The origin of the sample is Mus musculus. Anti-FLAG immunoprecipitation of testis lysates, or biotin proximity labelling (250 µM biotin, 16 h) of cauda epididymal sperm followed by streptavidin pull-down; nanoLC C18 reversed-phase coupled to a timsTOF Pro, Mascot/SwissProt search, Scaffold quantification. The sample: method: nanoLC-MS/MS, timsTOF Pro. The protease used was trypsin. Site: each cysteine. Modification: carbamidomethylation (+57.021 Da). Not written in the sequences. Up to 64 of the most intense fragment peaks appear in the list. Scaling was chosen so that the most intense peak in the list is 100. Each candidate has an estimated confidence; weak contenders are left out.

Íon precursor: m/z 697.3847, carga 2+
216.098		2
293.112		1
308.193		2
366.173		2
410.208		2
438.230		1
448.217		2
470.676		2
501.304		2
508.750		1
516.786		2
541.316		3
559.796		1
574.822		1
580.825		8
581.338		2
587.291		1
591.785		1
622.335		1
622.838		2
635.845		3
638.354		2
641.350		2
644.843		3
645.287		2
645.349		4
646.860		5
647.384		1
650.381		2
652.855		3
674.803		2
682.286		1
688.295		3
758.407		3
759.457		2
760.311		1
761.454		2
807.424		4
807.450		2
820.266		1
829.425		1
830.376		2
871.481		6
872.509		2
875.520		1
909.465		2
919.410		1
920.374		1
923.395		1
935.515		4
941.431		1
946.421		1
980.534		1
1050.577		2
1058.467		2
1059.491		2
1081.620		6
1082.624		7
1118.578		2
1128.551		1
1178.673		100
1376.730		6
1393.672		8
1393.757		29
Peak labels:
501.304 → y4
758.407 → y6 +QE
871.481 → y7 +I
1081.620 → y9 +PI
541.316 → y9^2
1178.673 → y10 +P
646.860 → y11^2 +N
216.098 → b2 +TN
410.208 → b4 +PP
581.338 → y10-NH3^2
638.354 → y11-NH3^2
1082.624 → y9 iso1
Likeliest peptide: TNPPIIQEEKPK
How sure: 0.99
PTMs: none | Monoisotopic mass: 1392.7613 Da | Share of listed intensity explained: 50% | Backbone bonds with an ion: 7 of 11 | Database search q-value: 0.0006 | Taxon: Mus musculus | Peptide ends: one end was not made by the enzyme